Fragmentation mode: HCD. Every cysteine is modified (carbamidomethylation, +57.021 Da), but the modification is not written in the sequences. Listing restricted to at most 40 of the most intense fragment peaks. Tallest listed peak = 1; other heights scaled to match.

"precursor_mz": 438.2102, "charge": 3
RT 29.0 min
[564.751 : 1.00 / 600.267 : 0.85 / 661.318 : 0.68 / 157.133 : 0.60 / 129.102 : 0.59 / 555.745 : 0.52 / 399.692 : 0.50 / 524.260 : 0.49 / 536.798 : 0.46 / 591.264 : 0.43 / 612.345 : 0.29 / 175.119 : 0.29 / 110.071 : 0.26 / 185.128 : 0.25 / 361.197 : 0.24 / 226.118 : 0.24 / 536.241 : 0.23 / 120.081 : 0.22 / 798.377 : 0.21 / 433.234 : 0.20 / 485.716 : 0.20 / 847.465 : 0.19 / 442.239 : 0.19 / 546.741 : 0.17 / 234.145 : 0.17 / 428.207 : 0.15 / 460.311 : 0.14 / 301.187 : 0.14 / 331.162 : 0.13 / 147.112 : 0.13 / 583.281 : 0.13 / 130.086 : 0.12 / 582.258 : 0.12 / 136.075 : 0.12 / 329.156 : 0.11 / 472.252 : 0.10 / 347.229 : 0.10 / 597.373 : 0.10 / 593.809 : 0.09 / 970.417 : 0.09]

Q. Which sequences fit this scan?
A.
1) LAGTGDHHYWR: 0.99

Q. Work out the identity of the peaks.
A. y1 = 175.12, y2 = 361.20, y3 = 524.26, y4 = 661.32, y4++ = 331.16, y5 = 798.38, y5++ = 399.69, y7 = 970.42, y7++ = 485.72, y8++ = 536.24, y9++ = 564.75, y10++ = 600.27, b2 = 185.13, y9-H2O++ = 555.75, y10-H2O++ = 591.26, a2 = 157.13, immonium H = 110.07, immonium Y = 136.08

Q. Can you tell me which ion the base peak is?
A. The identity of the m/z 564.751 peak is y9++: the last 9 residues (GTGDHHYWR), charge 2+.

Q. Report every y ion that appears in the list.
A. y1, y2, y3, y4, y5, y7, y8, y9 and y10.

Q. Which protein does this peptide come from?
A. Protein ABHD18 (ABHD18, Q0P651), residues 113 to 123.